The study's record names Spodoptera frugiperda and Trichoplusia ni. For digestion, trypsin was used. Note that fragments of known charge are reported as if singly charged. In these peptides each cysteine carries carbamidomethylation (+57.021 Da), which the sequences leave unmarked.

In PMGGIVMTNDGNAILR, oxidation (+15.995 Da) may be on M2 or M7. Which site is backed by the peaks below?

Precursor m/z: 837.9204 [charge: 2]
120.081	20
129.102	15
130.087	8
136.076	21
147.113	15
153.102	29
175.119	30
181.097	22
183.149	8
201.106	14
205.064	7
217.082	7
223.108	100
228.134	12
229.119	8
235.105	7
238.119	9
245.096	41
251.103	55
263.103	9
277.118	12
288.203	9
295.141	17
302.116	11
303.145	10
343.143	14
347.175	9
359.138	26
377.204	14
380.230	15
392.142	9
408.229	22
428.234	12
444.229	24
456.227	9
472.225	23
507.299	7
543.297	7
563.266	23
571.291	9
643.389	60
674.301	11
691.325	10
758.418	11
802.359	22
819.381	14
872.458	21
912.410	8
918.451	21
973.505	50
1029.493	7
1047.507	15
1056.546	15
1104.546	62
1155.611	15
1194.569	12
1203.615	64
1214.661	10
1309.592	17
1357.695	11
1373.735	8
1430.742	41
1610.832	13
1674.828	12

The location is M2: PM(ox)GGIVMTNDGNAILR. The ion evidence from y10+ at 1104.546, y11+ at 1203.615 and y14+ at 1430.742 matches a modified M2 and not a modification on M7.

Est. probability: 0.95
Peak assignments: 175.119 y1+, 181.097 b2-CH4SO+, 228.134 internal GGI, 238.119 b3-CH4SO+, 245.096 b2+, 288.203 y2+, 295.141 b4-CH4SO+, 302.116 b3+, 359.138 b4+, 444.229 a5+, 472.225 b5+, 543.297 a6+, 571.291 b6+, 643.389 y6+, 758.418 y7+, 872.458 y8+, 973.505 y9+, 1104.546 y10+, 1203.615 y11+, 1430.742 y14+, 1674.828 precursor+